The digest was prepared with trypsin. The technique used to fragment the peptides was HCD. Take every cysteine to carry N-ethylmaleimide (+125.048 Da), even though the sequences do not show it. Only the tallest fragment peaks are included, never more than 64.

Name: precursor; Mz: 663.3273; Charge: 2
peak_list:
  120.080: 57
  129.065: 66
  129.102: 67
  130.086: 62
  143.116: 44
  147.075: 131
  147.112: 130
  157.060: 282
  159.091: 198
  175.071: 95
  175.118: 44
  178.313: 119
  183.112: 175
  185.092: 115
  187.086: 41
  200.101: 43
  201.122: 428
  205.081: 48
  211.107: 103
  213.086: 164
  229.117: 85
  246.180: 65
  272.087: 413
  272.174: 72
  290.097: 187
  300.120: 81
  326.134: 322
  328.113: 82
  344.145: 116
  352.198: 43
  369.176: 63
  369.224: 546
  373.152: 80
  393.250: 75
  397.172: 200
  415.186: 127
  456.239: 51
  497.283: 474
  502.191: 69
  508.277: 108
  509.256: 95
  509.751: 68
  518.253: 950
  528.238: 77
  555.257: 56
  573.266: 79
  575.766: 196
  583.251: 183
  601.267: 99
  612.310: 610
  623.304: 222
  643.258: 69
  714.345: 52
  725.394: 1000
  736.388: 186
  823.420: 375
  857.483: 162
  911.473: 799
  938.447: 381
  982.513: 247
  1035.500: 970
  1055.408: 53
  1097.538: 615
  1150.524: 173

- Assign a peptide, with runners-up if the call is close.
    EVDAWLDQPPR 0.99

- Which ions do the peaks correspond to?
  725.394 y6, 911.473 y7, 1097.538 y9, 612.310 y5, 369.224 y3, 497.283 y4, 201.122 a2, 326.134 b3-H2O, 982.513 y8, 397.172 b4-H2O, 159.091 W immonium, 583.251 b5-H2O, 415.186 b4, 344.145 b3, 211.107 b2-H2O, 601.267 b5, 229.117 b2, 373.152 internal DAW, 573.266 a5, 272.174 y2, 714.345 b6, 456.239 y7^2, 175.118 y1, 352.198 y3-NH3
Probably mixed in: SSDPDSIDDFVK (2+), giving 147.112 y1, 175.071 b2, 246.180 y2, 290.097 b3, 393.250 y3, 508.277 y4, 623.304 y5, 736.388 y6, 823.420 y7, 938.447 y8, 1035.500 y9, 1150.524 y10